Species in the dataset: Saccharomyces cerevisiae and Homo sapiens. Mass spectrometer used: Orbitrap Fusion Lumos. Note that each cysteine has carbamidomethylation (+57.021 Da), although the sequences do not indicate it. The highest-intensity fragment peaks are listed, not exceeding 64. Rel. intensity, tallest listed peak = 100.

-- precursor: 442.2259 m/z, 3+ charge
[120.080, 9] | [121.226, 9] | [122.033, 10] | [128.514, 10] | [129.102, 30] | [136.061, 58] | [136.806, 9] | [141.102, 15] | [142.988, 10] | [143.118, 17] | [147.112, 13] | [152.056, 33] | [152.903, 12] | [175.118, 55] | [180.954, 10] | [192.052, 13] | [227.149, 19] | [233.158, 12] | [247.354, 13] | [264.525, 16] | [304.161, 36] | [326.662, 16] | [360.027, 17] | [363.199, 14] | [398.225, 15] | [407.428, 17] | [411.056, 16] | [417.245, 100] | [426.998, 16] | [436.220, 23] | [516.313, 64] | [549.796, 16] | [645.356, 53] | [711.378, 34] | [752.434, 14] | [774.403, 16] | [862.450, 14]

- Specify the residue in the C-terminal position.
  The residue is arginine (R).

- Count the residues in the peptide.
  10 residues long.

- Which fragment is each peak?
  y1 +R 175.118, y2 +E 304.161, y3 +I 417.245, y4 +V 516.313, y5 +E 645.356, y6 +E 774.403, y9-H3PO4^2+ 549.796, b4-H3PO4^2+ 227.149, b6-H3PO4 711.378, precursor-H2O^3+ 436.220

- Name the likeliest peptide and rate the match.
  KRS[+79.9663]VEEVIER
Conf.: 99%

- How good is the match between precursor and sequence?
  m/z calculated: 442.2255. Resulting error: +0.8 ppm.

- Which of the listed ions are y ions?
  y1, y2, y3, y4, y5 and y6.